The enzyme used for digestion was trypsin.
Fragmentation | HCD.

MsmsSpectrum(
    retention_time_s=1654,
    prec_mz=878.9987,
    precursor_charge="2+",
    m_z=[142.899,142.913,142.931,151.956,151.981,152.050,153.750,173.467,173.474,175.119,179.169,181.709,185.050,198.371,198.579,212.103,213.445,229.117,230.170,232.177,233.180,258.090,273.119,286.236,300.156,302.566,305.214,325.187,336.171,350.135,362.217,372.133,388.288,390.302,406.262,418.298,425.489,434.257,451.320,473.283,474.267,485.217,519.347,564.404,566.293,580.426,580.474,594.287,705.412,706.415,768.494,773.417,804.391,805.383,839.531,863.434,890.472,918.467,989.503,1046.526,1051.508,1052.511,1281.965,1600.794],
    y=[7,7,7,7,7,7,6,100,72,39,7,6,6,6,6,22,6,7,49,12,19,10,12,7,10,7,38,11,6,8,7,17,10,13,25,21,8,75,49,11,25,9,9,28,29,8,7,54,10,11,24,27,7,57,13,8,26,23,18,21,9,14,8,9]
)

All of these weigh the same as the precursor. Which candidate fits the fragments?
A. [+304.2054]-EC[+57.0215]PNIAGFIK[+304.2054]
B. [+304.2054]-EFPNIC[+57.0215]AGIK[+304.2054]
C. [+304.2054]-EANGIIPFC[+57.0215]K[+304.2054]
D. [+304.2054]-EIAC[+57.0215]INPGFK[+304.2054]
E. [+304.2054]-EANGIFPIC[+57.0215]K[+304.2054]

A, i.e. [+304.2054]-EC[+57.0215]PNIAGFIK[+304.2054].

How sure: 99%
Fragment matches: 305.214 whole tag | 325.187 int(PNI) | 372.133 int(C[+57.0215]PN) | 406.262 a1 | 434.257 b1 | 451.320 y1 | 485.217 int(C[+57.0215]PNI) | 564.404 y2 | 566.293 a2 | 594.287 b2 | 768.494 y4 | 805.383 b4 | 839.531 y5 | 890.472 a5 | 918.467 b5 | 989.503 b6 | 1046.526 b7